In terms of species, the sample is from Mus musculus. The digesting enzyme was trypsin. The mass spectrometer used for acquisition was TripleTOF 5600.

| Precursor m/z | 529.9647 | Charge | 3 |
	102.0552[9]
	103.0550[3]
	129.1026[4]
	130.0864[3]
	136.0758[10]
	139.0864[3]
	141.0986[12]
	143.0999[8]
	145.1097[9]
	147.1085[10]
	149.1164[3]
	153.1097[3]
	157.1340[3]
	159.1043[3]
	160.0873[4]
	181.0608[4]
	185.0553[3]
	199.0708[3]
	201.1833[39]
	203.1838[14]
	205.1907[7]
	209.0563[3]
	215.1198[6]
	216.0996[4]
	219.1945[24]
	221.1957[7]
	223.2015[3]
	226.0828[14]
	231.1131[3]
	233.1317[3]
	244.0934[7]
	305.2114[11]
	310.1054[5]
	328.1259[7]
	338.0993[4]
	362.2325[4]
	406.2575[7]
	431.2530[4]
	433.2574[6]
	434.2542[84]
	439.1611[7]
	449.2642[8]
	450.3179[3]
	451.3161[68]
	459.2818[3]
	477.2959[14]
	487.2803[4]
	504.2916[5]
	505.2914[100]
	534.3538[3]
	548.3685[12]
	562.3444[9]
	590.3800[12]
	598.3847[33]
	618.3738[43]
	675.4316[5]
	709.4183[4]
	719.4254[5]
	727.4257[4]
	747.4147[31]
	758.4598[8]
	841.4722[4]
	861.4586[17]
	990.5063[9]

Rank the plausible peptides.
1. (itraq8)-EALENEFK(itraq8): 99%

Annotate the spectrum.
mz,ion
451.3161,y1
598.3847,y2
727.4257,y3
841.4722,y4
434.2542,b1
505.2914,b2
618.3738,b3
747.4147,b4
861.4586,b5
990.5063,b6
709.4183,y3-H2O
487.2803,b2-H2O
406.2575,a1
477.2959,a2
590.3800,a3
719.4254,a4
226.0828,int. EN-H2O
244.0934,int. EN
102.0552,immonium E
305.2114,whole tag

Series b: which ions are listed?
b1, b2, b3, b4, b5 and b6.

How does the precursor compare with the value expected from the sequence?
Error -2.7 ppm vs. calculated m/z 529.9661.

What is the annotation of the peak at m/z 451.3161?
The signal at m/z 451.3161 corresponds to y1, namely the last residue (K), charge 1+.

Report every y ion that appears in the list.
y1, y2, y3 and y4.